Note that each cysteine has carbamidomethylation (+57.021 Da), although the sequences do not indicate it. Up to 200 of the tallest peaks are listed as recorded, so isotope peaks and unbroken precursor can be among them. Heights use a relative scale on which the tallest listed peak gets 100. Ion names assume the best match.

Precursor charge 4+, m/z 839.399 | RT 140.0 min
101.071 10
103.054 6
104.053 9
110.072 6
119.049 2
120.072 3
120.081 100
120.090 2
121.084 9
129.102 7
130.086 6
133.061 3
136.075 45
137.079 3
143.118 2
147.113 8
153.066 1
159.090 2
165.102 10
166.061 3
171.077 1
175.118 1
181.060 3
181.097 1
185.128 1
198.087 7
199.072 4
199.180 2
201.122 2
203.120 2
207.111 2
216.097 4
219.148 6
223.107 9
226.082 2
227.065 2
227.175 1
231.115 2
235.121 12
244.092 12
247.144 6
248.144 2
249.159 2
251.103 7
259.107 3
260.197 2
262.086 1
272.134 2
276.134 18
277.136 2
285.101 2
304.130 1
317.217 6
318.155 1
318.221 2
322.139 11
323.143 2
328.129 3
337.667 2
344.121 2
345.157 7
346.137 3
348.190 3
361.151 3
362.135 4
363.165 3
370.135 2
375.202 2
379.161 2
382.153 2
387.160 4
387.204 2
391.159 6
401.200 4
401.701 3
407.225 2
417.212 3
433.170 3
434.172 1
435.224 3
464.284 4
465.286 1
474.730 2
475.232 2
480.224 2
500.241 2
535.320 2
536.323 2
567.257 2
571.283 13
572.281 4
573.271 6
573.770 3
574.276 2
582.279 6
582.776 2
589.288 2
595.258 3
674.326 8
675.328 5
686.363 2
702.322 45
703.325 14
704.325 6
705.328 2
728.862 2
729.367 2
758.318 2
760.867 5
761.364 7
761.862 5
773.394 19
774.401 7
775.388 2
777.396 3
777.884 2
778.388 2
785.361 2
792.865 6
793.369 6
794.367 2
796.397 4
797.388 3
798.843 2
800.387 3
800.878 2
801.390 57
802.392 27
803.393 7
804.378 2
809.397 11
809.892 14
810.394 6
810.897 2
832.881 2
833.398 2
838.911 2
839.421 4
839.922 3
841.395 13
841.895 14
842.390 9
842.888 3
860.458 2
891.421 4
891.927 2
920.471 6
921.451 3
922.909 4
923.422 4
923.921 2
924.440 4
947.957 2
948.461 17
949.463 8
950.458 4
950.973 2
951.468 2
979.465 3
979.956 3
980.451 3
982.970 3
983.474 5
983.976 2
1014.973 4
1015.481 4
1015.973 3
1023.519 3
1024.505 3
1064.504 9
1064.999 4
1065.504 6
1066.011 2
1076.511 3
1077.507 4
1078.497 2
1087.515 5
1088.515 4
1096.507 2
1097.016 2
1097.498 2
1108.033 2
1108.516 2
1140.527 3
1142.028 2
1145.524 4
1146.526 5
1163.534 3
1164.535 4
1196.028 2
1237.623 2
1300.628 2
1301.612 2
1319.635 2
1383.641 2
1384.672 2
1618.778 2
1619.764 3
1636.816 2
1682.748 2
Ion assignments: 147.113 (y1 +K) | 260.197 (y2 +L) | 317.217 (y3 +G) | 464.284 (y4 +F) | 535.320 (y5 +A) | 796.397 (y7 +NM[Oxidation]) | 924.440 (y8 +Q) | 1087.515 (y9 +Y) | 1300.628 (y11 +NV) | 792.865 (y13 2+ +HM[Oxidation]) | 841.395 (y14 2+ +P) | 922.909 (y15 2+ +Y) | 979.465 (y16 2+ +L) | 1014.973 (y17 2+ +A) | 1096.507 (y18 2+ +Y) | 272.134 (b2 +DR) | 387.160 (b3 +D) | 500.241 (b4 +I) | 571.283 (b5 +A) | 702.322 (b6 +M) | 801.390 (b7 +V) | 401.200 (b7 2+) | 948.461 (b8 +F) | 474.730 (b8 2+) | 1076.511 (b9 +Q) | 1163.534 (b10 +S) | 582.279 (b10 2+) | 129.102 (y1-H2O) | 130.086 (y1-NH3) | 860.458 (y8-CH4SO) | 1023.519 (y9-CH4SO) | 760.867 (y13-CH4SO 2+) | 809.397 (y14-CH4SO 2+) | 832.881 (y14-NH3 2+) | 1383.641 (y23-H2O 2+) | 370.135 (b3-NH3) | 1145.524 (b10-H2O) | 1146.526 (b10-NH3) | 573.271 (b10-H2O 2+) | 674.326 (a6) | 773.394 (a7) | 185.128 (int(IA)) | 198.087 (int(QS-H2O)) | 203.120 (int(MV-CO)) | 216.097 (int(QS)) | 219.148 (int(VF-CO)) | 223.107 (int(SY-CO)) | 231.115 (int(MV)) | 247.144 (int(VF)) | 251.103 (int(SY)) | 262.086 (int(M[Oxidation]N)) | 276.134 (int(FQ)) | 285.101 (int(HM[Oxidation])) | 304.130 (int(SYA-H2O)) | 322.139 (int(SYA)) | 345.157 (int(FQS-H2O)) | 348.190 (int(YAL)) | 361.151 (int(M[Oxidation]NV)) | 363.165 (int(FQS)) | 375.202 (int(VFQ)) | 379.161 (int(QSY)) | 382.153 (int(PHM[Oxidation])) | 435.224 (int(SYAL)) | 101.071 (Imm-Q) | 104.053 (Imm-M) | 110.072 (Imm-H) | 120.081 (Imm-F) | 136.075 (Imm-Y) | 121.084 (Imm-F isotope) | 137.079 (Imm-Y isotope) | 277.136 (int(FQ) isotope) | 318.221 (y3 isotope) | 323.143 (int(SYA) isotope) | 401.701 (b7 2+ isotope) | 465.286 (y4 isotope) | 475.232 (b8 2+ isotope) | 536.323 (y5 isotope) | 573.770 (b10-H2O 2+ isotope) | 574.276 (b10-H2O 2+ 2nd isotope) | 582.776 (b10 2+ isotope) | 675.328 (a6 isotope) | 703.325 (b6 isotope) | 704.325 (b6 2nd isotope) | 705.328 (b6 3rd isotope) | 761.364 (y13-CH4SO 2+ isotope) | 761.862 (y13-CH4SO 2+ 2nd isotope) | 774.401 (a7 isotope) | 793.369 (y13 2+ isotope) | 802.392 (b7 isotope) | 803.393 (b7 2nd isotope) | 809.892 (y14-CH4SO 2+ isotope) | 810.394 (y14-CH4SO 2+ 2nd isotope) | 810.897 (y14-CH4SO 2+ 3rd isotope) | 841.895 (y14 2+ isotope) | 842.390 (y14 2+ 2nd isotope) | 842.888 (y14 2+ 3rd isotope) | 949.463 (b8 isotope) | 950.458 (b8 2nd isotope) | 951.468 (b8 3rd isotope) | 1015.481 (y17 2+ isotope) | 1077.507 (b9 isotope) | 1088.515 (y9 isotope) | 1097.016 (y18 2+ isotope) | 1164.535 (b10 isotope)
Assignment: DRDIAMVFQSYALYPHM[Oxidation]NVYQNM[Oxidation]AFGLK
ID confidence: confident, 98%
Lower-ranked matches: none close
Elemental formula: C151H224N38O43S3 | Calculated monoisotopic mass: 3353.5672 Da | Share of listed intensity explained: 74% | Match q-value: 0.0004 | Precursor neutral mass: 3353.567 Da | Stretches of unproven order: D1-R2, H16-M17, N18-V19, N22-M23

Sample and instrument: Enzyme: trypsin. Mass spectrometer: Q Exactive. Fragmentation method: HCD.